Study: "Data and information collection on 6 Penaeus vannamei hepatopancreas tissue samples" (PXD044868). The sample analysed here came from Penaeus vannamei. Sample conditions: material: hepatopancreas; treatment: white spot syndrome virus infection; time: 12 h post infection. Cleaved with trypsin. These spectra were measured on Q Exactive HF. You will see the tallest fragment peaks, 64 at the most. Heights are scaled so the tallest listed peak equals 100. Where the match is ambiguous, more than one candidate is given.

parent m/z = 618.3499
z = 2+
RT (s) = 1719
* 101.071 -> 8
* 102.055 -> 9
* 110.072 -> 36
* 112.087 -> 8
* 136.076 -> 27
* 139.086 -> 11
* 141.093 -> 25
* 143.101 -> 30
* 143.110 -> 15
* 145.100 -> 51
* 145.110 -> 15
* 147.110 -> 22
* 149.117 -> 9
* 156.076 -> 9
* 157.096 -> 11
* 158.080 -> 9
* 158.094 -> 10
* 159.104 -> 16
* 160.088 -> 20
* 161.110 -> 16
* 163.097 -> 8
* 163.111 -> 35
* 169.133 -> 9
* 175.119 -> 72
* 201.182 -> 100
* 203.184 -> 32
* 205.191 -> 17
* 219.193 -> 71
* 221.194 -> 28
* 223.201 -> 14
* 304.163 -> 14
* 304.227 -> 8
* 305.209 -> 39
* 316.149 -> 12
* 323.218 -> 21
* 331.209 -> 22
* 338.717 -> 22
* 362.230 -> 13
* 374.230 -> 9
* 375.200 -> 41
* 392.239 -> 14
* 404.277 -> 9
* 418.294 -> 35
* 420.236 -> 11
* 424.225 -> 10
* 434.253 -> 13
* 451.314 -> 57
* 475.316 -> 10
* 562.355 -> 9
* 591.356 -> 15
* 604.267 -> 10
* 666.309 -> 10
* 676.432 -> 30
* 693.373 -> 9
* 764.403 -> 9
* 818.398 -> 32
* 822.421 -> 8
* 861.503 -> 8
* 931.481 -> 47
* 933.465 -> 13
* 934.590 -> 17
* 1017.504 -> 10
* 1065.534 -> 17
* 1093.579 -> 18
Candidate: [+304.2054]-ITINDAER (probable, 95%)
Calculated monoisotopic mass: 1234.6824 Da
Mass error: +2.3 ppm
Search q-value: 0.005
Source protein: Projectin (C7M84_009913, A0A423T5T3)
Residues: 1390-1397
Species: Penaeus vannamei
Measured neutral mass: 1234.685 Da
Order not shown by the fragments: T2-I3, N4-D5
Fragment matches: imm. E at 102.06, imm. R-NH3 at 112.09, y1-NH3 at 158.09, y1 at 175.12, y2 at 304.16, y3 at 375.20, b1 at 418.29, y5 at 604.27, y7 at 818.40, b5 at 861.50